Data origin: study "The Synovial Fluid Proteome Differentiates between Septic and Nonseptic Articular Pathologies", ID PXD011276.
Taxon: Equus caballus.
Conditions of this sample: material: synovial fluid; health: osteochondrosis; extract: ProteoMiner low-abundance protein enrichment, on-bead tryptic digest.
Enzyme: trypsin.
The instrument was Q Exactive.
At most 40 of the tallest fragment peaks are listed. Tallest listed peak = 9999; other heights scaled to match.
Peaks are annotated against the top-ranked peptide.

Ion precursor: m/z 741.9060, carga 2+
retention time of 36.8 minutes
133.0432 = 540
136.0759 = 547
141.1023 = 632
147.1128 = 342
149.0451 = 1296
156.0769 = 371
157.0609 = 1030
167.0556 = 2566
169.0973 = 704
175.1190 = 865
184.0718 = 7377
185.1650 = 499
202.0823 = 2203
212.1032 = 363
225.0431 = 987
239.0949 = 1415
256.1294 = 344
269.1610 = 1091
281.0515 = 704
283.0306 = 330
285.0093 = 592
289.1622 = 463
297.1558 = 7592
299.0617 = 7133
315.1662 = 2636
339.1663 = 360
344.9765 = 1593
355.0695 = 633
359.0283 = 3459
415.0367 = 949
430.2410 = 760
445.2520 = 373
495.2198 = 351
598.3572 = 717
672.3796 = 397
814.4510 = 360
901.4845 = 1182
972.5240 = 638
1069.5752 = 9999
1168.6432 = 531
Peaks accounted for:
ion	m/z
y1	175.12
y4	445.25
y6	672.38
y8	814.45
y9	901.48
y10	972.52
y11	1069.58
y12	1168.64
b2	202.08
b3	315.17
b2-H2O	184.07
b3-H2O	297.16
int. PA-CO	141.10
int. PA	169.10
int. PAS	256.13
Likeliest peptide: [Carbamidomethyl]-GSLVPASAANLQAAR, probability 0.70
Observed mass: 1481.797 Da